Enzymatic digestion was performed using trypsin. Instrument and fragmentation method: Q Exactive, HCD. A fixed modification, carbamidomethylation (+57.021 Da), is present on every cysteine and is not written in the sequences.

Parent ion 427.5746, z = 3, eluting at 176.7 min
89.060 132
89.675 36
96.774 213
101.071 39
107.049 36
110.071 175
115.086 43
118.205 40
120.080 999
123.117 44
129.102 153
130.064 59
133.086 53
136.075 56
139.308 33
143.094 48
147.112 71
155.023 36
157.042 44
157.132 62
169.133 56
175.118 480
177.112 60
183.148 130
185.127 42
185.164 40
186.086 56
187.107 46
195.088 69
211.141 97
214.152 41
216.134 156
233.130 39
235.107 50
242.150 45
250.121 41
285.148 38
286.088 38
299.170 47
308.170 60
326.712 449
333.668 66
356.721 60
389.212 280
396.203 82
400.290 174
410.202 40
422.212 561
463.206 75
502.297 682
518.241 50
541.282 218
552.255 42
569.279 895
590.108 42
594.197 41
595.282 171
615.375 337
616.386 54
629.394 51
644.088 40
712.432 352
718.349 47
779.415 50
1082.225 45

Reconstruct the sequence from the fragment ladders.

Neutral mass 1279.702 Da (precursor m/z 427.5746, 3+).

Start at 19.018 (water plus a proton) and follow the y series from the C-terminus:
y1 175.118: +156.100 = R
y3 389.212: +214.094 = possibly D + V (order not shown)
y4 502.297: +113.085 = L/I
y5 615.375: +113.078 = L/I
y6 712.432: +97.057 = P
Last y -> MH+ (whole peptide): 568.28 = unidentified residues

b series (read from the N-terminus; start 1.007, a proton):
b2 195.088: +194.081 = possibly G + H (order not shown)
b3 308.170: +113.082 = L/I
b4 422.212: +114.042 = N
b5 569.279: +147.067 = F
b7 779.415: +210.136 = possibly L/I + P (order not shown)

Sequence with mass gaps: [gap 194.081]LNFPLL[gap 214.094]R. Leu and Ile weigh the same, so both are written L.

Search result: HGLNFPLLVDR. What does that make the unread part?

HG weighs 194.080, for the gap of 194.081.
VD weighs 214.095, for the gap of 214.094.
Peptide mass: 1279.704 Da (calculated).

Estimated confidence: 99%
Fragment annotation: 175.118 -> y1; 389.212 -> y3; 502.297 -> y4; 615.375 -> y5; 712.432 -> y6; 356.721 -> y6^2; 195.088 -> b2; 308.170 -> b3; 422.212 -> b4; 569.279 -> b5; 285.148 -> b5^2; 333.668 -> b6^2; 779.415 -> b7; 552.255 -> b5-17; 541.282 -> a5; 183.148 -> int(PL-28); 211.141 -> int(PL); 110.071 -> imm(H); 120.080 -> imm(F)